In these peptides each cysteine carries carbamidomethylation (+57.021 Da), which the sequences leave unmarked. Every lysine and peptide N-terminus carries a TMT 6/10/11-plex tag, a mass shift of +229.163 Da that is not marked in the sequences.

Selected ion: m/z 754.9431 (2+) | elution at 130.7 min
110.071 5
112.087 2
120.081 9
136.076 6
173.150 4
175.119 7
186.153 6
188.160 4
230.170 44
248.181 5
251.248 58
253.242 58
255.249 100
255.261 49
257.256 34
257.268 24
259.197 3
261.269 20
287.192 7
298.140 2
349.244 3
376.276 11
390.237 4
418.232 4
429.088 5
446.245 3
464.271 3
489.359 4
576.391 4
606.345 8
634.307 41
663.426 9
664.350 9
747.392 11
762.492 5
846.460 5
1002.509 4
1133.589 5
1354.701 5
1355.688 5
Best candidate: GMTDIVSSLK
Reliability: 99%
Modified residues: only the fixed ones
Precursor mass error: +2.0 ppm
Share of listed intensity explained: 26%
Cleavages seen: 8 of 9
Species: Cyprinodon variegatus
Residues whose order the peaks leave open: T3-D4
Fragment matches: 230.170: intact tag, 259.197: a(1), 287.192: b(1), 376.276: y(1), 390.237: a(2), 418.232: b(2), 489.359: y(2), 576.391: y(3), 634.307: b(4), 663.426: y(4), 747.392: b(5), 762.492: y(5), 846.460: b(6), 1002.509: b(8)-H2O

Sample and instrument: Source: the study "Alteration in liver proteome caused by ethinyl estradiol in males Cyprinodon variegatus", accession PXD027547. Organism(s): Cyprinodon variegatus. The study asks how the synthetic estrogen ethinyl estradiol changes the liver proteome of adult male sheepshead minnow. Fish were exposed to 100 ng/L ethinyl estradiol or a DMSO solvent control for 7 days. Five pools per treatment, each of three fish, were labelled in one TMT10-plex set and split into 8 fractions. Sample details: run type: fraction series; material: liver; sex: male; TMT mix: 5 ethinyl estradiol 100 ng/L pools and 5 solvent control (DMSO) pools; time: 7 days exposure. Protease used: trypsin. Instrument = LTQ Orbitrap Elite.